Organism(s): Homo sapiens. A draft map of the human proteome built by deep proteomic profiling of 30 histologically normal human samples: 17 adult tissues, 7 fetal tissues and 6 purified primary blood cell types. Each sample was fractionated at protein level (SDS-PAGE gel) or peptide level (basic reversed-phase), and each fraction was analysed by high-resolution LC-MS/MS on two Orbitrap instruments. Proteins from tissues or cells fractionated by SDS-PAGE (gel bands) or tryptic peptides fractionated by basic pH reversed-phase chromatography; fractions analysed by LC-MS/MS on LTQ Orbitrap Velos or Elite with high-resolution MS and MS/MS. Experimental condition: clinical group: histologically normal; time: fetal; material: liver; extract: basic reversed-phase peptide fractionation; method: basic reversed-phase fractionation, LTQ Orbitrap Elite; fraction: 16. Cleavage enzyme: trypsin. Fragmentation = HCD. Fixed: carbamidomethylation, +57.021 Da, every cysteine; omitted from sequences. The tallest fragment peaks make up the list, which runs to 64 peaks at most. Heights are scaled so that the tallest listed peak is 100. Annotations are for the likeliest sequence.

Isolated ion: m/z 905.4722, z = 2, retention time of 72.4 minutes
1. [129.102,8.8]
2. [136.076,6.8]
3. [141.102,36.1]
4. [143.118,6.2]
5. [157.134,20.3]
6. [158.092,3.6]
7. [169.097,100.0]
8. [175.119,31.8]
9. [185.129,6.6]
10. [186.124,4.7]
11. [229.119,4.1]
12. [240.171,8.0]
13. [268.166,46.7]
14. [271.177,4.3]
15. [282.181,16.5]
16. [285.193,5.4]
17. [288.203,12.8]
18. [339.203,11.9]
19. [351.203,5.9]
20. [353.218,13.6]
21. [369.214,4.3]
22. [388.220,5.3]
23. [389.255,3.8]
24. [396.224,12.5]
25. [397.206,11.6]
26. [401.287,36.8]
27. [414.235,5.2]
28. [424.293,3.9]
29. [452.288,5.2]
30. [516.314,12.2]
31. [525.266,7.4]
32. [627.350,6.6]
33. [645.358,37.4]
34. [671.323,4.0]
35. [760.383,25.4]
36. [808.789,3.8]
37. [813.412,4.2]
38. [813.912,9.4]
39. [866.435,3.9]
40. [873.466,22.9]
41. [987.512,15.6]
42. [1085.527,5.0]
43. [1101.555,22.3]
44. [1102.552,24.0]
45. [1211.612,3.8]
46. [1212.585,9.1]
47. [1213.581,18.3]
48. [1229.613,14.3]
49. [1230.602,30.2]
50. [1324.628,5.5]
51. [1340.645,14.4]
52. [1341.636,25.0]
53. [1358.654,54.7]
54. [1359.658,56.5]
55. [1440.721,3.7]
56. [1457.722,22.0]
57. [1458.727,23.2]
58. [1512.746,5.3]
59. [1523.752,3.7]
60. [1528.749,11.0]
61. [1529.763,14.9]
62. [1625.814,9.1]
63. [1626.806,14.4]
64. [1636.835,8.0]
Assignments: y1 +R 175.119, y2 +I 288.203, y3 +L 401.287, y4 +D 516.314, y5 +E 645.358, y6 +D 760.383, y7 +L 873.466, y8 +N 987.512, y10 +QN(+0.98) 1230.602, y11 +Q 1358.654, y12 +V 1457.722, y13 +A 1528.749, y14 +P 1625.814, y14^2+ 813.412, b2 +AL 185.129, b3 +P 282.181, b4 +A 353.218, b5 +V 452.288, y1-17 158.092, y2-17 271.177, y5-18 627.350, y10-18 1212.585, y10-17 1213.581, y11-18 1340.645, y11-17 1341.636, y11-17^2+ 671.323, a2 157.134, a5 424.293, int(PA-28) 141.102, int(PA) 169.097, int(LD) 229.119, int(PAV) 268.166, int(PAVQ) 396.224, y11 13C 1359.658, y12 13C 1458.727, y13 13C 1529.763, y14 13C 1626.806
Hits: {"ALPAVQQN(+0.98)NLDEDLIR": 0.40, "ALPAVQ(+0.98)QNNLDEDLIR": 0.35, "ALPAVQQ(+0.98)NNLDEDLIR": 0.20}
The peaks do not settle the modification site.
Observed mass: 1808.930 Da